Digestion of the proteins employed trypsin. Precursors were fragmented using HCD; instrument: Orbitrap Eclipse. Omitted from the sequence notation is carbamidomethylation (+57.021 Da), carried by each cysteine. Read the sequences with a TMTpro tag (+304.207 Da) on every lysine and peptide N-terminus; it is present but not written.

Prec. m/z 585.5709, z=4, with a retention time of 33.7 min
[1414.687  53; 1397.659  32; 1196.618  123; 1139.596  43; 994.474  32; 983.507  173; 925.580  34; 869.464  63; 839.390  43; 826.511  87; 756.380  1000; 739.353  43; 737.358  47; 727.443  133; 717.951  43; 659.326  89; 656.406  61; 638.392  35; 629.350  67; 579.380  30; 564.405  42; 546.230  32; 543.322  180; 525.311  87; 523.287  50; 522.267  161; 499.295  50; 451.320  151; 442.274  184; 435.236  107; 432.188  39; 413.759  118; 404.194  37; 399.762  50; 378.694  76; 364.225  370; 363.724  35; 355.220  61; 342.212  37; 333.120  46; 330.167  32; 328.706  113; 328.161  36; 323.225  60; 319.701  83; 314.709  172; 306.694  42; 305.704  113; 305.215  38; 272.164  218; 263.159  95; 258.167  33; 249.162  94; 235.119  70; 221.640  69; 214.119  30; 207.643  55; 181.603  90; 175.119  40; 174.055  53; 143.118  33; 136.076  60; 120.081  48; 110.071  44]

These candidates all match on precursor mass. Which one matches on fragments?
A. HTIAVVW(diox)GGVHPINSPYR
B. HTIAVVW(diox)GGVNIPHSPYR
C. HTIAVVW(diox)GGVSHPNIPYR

(B)
b and y ions matched to peaks: 19 for A, 24 for B and 18 for C.

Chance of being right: 90%
Peak identities: 175.119 y1, 435.236 y3, 522.267 y4, 659.326 y5, 330.167 y5++, 756.380 y6, 378.694 y6++, 869.464 y7, 983.507 y8, 1139.596 y10, 1196.618 y11, 1414.687 y12, 442.274 b1, 221.640 b1++, 543.322 b2, 272.164 b2++, 656.406 b3, 328.706 b3++, 727.443 b4, 364.225 b4++, 826.511 b5, 413.759 b5++, 925.580 b6, 629.350 b9++, 739.353 y6-NH3, 1397.659 y12-NH3, 525.311 b2-H2O, 263.159 b2-H2O++, 638.392 b3-H2O, 319.701 b3-H2O++, 355.220 b4-H2O++, 214.119 VN internal, 235.119 PH internal, 328.161 GGVN internal, 333.120 W(diox)GG internal, 432.188 VW(diox)GG internal, 110.071 Imm-H, 136.076 Imm-Y, 305.215 whole tag